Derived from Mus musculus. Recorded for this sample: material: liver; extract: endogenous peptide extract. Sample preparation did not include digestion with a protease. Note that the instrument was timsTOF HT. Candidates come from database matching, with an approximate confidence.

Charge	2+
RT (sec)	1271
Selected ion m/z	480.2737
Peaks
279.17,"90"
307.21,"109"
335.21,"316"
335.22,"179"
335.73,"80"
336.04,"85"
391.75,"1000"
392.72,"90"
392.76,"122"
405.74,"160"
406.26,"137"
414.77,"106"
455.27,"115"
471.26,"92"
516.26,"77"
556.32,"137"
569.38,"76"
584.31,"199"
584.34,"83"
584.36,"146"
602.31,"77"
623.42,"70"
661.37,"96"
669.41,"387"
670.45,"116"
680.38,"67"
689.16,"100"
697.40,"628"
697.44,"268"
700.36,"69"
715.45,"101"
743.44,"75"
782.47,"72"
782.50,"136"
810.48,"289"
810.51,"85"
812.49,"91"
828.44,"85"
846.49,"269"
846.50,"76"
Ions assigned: y5 (661.37); y7 (846.49); b4 (455.27); b5 (584.31); b6 (697.40); b7 (810.48); b7^2+ (405.74); b6-17 (680.38); a5 (556.32); a6 (669.41); parent-18^2+ (471.26)
Plausible peptides: {"[+42.0106]-AGKRELLM": "99%"}
Theoretical neutral mass: 958.5270 Da
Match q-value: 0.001
From protein: 2-aminomuconic semialdehyde dehydrogenase (Aldh8a1, Q8BH00)
Protein positions: 2-9
Organism: Mus musculus
Order not shown by the fragments: G2-K3